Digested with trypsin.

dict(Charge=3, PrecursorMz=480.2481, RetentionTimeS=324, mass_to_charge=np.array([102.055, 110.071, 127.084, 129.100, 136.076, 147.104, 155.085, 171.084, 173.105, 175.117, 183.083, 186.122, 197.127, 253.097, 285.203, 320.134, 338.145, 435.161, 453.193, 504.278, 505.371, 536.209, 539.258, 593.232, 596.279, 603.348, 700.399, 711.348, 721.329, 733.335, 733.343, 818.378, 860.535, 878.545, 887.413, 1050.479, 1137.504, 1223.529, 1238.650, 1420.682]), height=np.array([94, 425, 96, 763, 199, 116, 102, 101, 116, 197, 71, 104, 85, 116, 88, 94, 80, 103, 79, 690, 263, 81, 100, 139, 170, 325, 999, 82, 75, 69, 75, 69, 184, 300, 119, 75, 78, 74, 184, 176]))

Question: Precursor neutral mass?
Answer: Taking the proton mass 1.00728 off the m/z and then multiplying by 3 gives 1437.722 Da.

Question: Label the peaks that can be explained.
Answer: 175.12 y1, 504.28 y4, 603.35 y5, 700.40 y6, 1238.65 y11, 338.15 b3, 320.13 b3-H2O, 435.16 b4-H2O, 536.21 b5-H2O, 593.23 b6-H2O, 721.33 b7-H2O, 818.38 b8-H2O, 102.06 a1, 186.12 GK internal, 197.13 PV internal, 110.07 imm. H

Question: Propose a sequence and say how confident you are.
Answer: {"EAHDTGKPVSLER": "99%"}

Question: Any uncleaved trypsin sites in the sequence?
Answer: There are none.